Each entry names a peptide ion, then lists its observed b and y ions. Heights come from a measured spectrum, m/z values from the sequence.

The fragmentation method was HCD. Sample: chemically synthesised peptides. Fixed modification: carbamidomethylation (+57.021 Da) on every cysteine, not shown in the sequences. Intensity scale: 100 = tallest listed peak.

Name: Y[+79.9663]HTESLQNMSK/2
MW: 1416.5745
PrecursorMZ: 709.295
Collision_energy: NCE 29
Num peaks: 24
147.1128 13 y1
234.1448 33 y2
365.1853 13 y3
381.0959 100 b2
406.1548 2 b6++
470.1840 4 b7++
479.2282 17 y4
482.1435 14 b3
527.2055 8 b8++
587.7797 22 y10++
592.7258 2 b9++
607.2868 8 y5
611.1861 15 b4
636.2418 2 b10++
698.2181 10 b5
720.3709 7 y6
807.4029 17 y7
811.3022 14 b6
936.4455 19 y8
939.3608 22 b7
1037.4932 45 y9
1053.4037 25 b8
1184.4442 9 b9
1271.4762 2 b10

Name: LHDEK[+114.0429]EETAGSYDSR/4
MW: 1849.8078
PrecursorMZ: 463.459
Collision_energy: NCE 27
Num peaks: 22
175.1190 5 y1
189.0926 2 y3++
251.1503 19 b2
262.1510 62 y2
270.6243 17 y4++
314.1403 5 y5++
342.6510 2 y6++
366.1772 6 b3
377.1779 100 y3
433.7038 6 b6++
495.2198 6 b4
498.2251 6 b7++
540.2413 48 y4
548.7489 15 b8++
584.2675 5 b9++
612.7782 13 b10++
627.2733 12 y5
656.2942 13 b11++
684.2947 20 y6
755.3318 2 y7
866.4003 2 b6
995.4429 4 b7

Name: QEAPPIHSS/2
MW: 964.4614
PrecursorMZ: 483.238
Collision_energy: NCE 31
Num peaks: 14
193.0819 6 y2
258.1085 18 b2
270.6425 1 y5++
319.1689 61 y6++
329.1456 12 b3
330.1408 39 y3
354.6874 2 y7++
430.7167 2 b8++
443.2249 3 y4
540.2776 49 y5
636.3351 2 b6
637.3304 100 y6
708.3675 22 y7
837.4101 2 y8

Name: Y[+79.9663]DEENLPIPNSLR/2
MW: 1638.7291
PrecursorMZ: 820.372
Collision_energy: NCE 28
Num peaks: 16
175.1190 3 y1
288.2030 1 y2
359.0639 6 b2
375.2350 3 y3
488.1065 4 b3
586.3307 65 y5
617.1490 3 b4
699.4148 2 y6
731.1920 7 b5
796.4676 100 y7
844.2761 21 b6
909.5516 12 y8
941.3288 4 b7
1023.5945 11 y9
1054.4128 4 b8
1152.6372 4 y10

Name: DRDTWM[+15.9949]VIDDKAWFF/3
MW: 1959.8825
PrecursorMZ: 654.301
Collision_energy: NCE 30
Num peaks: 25
166.0863 100 y1
272.1353 1 b2
313.1547 36 y2
337.6483 10 b5++
387.1623 3 b3
411.1660 52 b6++
460.7002 11 b7++
488.2100 9 b4
499.2340 2 y3
570.2711 1 y4
674.2892 41 b5
696.3167 2 b11++
698.3661 3 y5
731.8352 17 b12++
737.3472 2 y11++
813.3930 9 y6
821.3246 55 b6
824.8749 9 b13++
920.3931 43 b7
928.4199 34 y7
1033.4772 14 b8
1041.5040 13 y8
1140.5724 6 y9
1148.5040 6 b9
1263.5310 5 b10

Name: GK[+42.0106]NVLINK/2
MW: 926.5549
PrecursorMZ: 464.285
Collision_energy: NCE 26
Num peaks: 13
147.1128 10 y1
228.1343 55 b2
261.1557 40 y2
342.1772 18 b3
374.2398 25 y3
435.7740 6 y7++
441.2456 17 b4
487.3239 31 y4
554.3297 10 b5
586.3923 19 y5
667.4138 4 b6
700.4352 100 y6
781.4567 1 b7

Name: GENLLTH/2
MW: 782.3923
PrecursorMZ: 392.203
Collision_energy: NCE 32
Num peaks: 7
156.0768 100 y1
187.0713 30 b2
257.1244 78 y2
301.1143 18 b3
370.2085 31 y3
483.2926 11 y4
597.3355 15 y5

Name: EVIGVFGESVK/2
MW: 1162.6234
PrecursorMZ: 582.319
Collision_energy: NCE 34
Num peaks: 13
147.1128 22 y1
229.1183 62 b2
246.1812 6 y2
333.2133 25 y3
342.2024 2 b3
399.2238 8 b4
462.2558 7 y4
468.2635 4 y9++
519.2773 41 y5
666.3457 90 y6
765.4141 21 y7
822.4356 100 y8
935.5197 62 y9

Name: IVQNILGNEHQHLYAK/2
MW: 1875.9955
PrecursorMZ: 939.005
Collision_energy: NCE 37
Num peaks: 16
147.1128 47 y1
213.1598 64 b2
218.1499 50 y2
341.2183 100 b3
381.2133 75 y3
455.2613 87 b4
494.2973 32 y4
568.3453 24 b5
631.3562 65 y5
759.4148 20 y6
896.4737 35 y7
1025.5164 16 y8
1139.5592 12 y9
1196.5807 71 y10
1309.6648 59 y11
1536.7917 11 y13

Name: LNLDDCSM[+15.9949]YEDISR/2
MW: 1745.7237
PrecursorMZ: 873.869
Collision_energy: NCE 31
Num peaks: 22
175.1190 10 y1
228.1343 100 b2
262.1510 28 y2
341.2183 9 b3
375.2350 22 y3
456.2453 6 b4
490.2620 23 y4
508.7213 1 y8++
571.2722 5 b5
588.7366 3 y9++
619.3046 20 y5
646.2501 3 y10++
731.3029 1 b6
760.3056 8 y12++
782.3679 31 y6
929.4033 14 y7
965.3703 1 b8
1016.4354 26 y8
1176.4659 18 y9
1291.4929 22 y10
1406.5199 31 y11
1519.6039 11 y12

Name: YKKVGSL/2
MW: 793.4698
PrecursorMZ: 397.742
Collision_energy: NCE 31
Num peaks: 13
132.1019 34 y1
219.1339 18 y2
276.1554 4 y3
292.1656 14 b2
316.2105 8 y6++
332.1949 3 b6++
375.2238 17 y4
420.2605 3 b3
503.3188 100 y5
519.3289 7 b4
576.3504 5 b5
631.4138 97 y6
663.3824 7 b6

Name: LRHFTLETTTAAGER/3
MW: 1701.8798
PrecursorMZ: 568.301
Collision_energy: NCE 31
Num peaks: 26
175.1190 64 y1
270.1924 8 b2
277.6635 6 b4++
302.6561 4 y6++
304.1616 3 y2
328.1874 38 b5++
361.1830 26 y3
384.7294 25 b6++
403.7038 9 y8++
407.2514 11 b3
432.2201 63 y4
449.2507 69 b7++
499.7745 28 b8++
503.2572 74 y5
550.2984 73 b9++
554.3198 14 b4
604.3049 85 y6
655.3674 32 b5
671.8593 18 b12++
705.3526 48 y7
768.4515 20 b6
806.4003 100 y8
897.4941 30 b7
935.4429 24 y9
998.5418 7 b8
1048.5270 7 y10